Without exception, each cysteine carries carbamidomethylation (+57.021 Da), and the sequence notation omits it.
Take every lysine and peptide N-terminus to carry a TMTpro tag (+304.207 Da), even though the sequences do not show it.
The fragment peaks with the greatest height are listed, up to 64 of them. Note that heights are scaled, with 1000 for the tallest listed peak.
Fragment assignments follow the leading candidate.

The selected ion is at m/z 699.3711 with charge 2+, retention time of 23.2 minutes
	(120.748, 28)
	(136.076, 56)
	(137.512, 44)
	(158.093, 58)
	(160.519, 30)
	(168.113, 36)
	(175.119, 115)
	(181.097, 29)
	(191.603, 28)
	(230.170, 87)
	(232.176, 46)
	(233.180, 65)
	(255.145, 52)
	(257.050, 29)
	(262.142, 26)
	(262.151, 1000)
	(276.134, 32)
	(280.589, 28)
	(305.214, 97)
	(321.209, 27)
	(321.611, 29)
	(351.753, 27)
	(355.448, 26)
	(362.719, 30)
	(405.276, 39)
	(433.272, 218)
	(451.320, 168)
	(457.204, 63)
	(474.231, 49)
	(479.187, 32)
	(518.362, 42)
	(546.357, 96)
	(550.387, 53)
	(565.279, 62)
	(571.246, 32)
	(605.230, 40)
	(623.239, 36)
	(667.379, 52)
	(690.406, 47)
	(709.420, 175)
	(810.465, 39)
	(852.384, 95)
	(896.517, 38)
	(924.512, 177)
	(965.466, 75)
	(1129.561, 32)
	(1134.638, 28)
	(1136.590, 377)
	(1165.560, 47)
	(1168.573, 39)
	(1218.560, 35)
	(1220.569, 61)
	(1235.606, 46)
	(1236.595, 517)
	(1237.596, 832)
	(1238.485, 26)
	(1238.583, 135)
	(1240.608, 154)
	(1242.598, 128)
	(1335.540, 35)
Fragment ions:
175.119	y1
262.151	y2
474.231	y4
852.384	y7
965.466	y8
433.272	b1
546.357	b2
709.420	b3
810.465	b4
924.512	b5
1136.590	b7
158.093	y1-NH3
457.204	y4-NH3
571.246	y5-NH3
405.276	a1
518.362	a2
896.517	a5
136.076	Y immonium
305.214	cleaved tag
Rank 1: QLYTNPDSR
Assignment confidence: 99%
Mods: only the fixed ones
Elemental formula: C54[13C]7H97N15[15N]2O20
Cleavages seen: 7 of 8
Species: Mus musculus
Neutral mass: 1396.728 Da
Peptide ends: one end was not made by the enzyme

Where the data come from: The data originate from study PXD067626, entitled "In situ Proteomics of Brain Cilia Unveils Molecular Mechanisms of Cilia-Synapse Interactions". The sample comes from Mus musculus. Protease: trypsin. These are HCD spectra.